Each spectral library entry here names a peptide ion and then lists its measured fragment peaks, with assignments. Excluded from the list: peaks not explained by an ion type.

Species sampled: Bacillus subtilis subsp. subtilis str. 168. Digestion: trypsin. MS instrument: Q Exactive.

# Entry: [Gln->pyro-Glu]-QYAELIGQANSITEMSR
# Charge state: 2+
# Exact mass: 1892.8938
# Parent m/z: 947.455
             MZ    Relative (%)           label
-----------------------------------------------
        102.055               6           imm E
        175.119               5              y1
        201.087              51          int AE
        262.149               6              y2
        314.171              14         int AEL
        318.146              10              a3
        346.141              24              b3
        393.191               7              y3
        475.182              74              b4
        588.265              22              b5
        623.282               9              y5
        937.431               9              y8
       1008.473              20              y9
       1193.556             100             y11
       1306.634              13             y12
Conf.: 0.99

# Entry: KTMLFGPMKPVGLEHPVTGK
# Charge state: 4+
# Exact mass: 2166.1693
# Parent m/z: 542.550
             MZ    Relative (%)           label
-----------------------------------------------
        102.056               6           imm E
        104.053               5           imm M
        110.072              44           imm H
        120.081              20           imm F
        129.103             100          y1-H2O
        130.087               9          y1-NH3
        147.113              11              y1
        157.097               9          int VG
        169.134              22       int PV-CO
        197.129              10          int PV
        204.134               9              y2
        205.101              11       int TM-CO
        233.095              15          int TM
        305.182              22              y3
        319.686               6           y6 2+
        501.303              54              y5
        633.336               6      int PVGLEH
        678.366               6              b6
        937.508              16              y9
       1036.586               7             y10
       1133.626              15             y11
       1693.911              21             y16
       2167.172               7          parent
Conf.: 0.99

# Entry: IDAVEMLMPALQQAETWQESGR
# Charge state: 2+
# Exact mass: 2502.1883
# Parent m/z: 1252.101
             MZ    Relative (%)           label
-----------------------------------------------
        175.120               5              y1
        229.118              10              b2
        261.091               4          int EM
        286.142               4         int DAV
        300.156              13              b3
        319.171               6              y3
        356.164               3     int EML-H2O
        360.157               4         int VEM
        374.173               4         int EML
        399.225               4              b4
        415.184               7        int DAVE
        431.195               6          y4-NH3
        448.215               4              y4
        473.247               4        int VEML
        576.269               5              y5
        631.311               3              a6
        659.305              30              b6
        762.346               3              y6
        772.385               7              b7
        863.401               5              y7
        992.445               3              y8
       1063.497               2              y9
       1191.520               5             y10
       1319.603               4             y11
       1600.775             100             y14
       1731.781              17             y15
Conf.: 0.99